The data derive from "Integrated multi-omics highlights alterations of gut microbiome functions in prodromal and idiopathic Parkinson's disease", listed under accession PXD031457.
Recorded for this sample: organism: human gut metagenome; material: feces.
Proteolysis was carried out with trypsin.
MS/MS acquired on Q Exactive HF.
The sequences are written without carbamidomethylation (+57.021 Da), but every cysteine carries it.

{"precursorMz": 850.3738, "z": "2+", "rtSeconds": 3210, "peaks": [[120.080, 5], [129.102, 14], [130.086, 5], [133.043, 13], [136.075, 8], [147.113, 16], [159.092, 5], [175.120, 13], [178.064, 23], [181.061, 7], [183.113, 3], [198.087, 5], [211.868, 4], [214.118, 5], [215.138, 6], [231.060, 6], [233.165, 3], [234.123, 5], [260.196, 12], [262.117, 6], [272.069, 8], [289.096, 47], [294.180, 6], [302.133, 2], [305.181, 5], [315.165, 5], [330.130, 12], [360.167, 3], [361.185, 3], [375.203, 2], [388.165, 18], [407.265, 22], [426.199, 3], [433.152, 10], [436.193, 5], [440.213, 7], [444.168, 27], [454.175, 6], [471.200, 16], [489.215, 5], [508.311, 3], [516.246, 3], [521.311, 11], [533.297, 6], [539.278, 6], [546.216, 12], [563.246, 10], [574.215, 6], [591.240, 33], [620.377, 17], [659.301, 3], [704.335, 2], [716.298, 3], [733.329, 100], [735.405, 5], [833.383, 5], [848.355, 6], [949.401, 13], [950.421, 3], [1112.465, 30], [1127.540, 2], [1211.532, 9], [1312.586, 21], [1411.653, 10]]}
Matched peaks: 733.329 y6, 289.096 b2, 1112.465 y9, 1312.586 y11, 388.165 b3, 471.200 b4-H2O, 949.401 y8, 175.120 y1, 133.043 a1, 1411.653 y12, 1211.532 y10, 136.075 imm(Y), 272.069 b2-NH3, 848.355 y7, 489.215 b4, 436.193 y3, 360.167 a3, 716.298 y6-NH3
Peptide matches:
1. CQVTVYTDPAECTR: 0.99
Modified residues: only the fixed ones; Elemental formula: C69H110N20O26S2; Monoisotopic mass: 1698.7342 Da; Error: -0.7 ppm; Bonds covered: 9 of 13; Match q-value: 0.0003; Order not fixed by the main ion series: C1-Q2, P9-E11, C12-T13